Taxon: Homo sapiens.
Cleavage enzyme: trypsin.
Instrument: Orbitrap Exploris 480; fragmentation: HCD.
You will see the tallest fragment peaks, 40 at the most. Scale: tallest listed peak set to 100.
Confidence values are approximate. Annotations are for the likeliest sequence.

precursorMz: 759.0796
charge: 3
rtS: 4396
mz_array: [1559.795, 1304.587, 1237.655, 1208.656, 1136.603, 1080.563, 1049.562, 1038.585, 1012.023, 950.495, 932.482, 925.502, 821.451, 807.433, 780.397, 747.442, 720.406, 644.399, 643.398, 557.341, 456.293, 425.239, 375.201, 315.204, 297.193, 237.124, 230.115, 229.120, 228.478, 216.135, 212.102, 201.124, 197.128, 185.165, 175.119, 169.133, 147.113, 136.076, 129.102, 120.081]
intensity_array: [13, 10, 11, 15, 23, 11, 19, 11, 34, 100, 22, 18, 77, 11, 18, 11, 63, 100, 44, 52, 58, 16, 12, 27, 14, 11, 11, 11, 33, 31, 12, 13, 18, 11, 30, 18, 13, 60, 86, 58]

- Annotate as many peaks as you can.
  {"136.08": "Y immonium", "169.13": "int VP-CO", "175.12": "y1", "197.13": "int VP", "201.12": "int LD-CO", "216.14": "b2", "229.12": "int LD", "297.19": "b3-H2O", "315.20": "b3", "425.24": "int PVLD", "456.29": "y4", "557.34": "y5", "720.41": "y6", "821.45": "y7", "925.50": "b9", "932.48": "y17++", "950.50": "y8", "1038.59": "b10", "1049.56": "y9", "1136.60": "y10", "1208.66": "b12-H2O", "1237.66": "y11"}

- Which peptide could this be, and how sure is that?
  SKVPVLDEGLTSVETYTPAIR
Match probability: 99%

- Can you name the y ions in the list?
  y1, y4, y5, y6, y7, y8, y9, y10, y11 and y17.

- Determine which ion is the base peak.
  m/z 950.495 is identified as y8, representing the last 8 residues (ETYTPAIR), charge 1+.